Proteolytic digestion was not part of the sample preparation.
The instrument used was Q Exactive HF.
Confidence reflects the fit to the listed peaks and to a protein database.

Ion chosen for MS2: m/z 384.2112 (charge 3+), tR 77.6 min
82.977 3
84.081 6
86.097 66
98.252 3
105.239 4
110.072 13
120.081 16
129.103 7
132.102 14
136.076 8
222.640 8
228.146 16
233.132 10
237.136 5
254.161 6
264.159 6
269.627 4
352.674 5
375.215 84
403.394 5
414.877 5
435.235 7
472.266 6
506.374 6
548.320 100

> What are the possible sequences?
ARFPMPRYI [very high, 99%]

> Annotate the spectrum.
L/I immonium at 86.097; F immonium at 120.081; y1 at 132.102; Y immonium at 136.076; b2 at 228.146; internal PR at 254.161; b3 at 375.215; b4 at 472.266; y4 at 548.320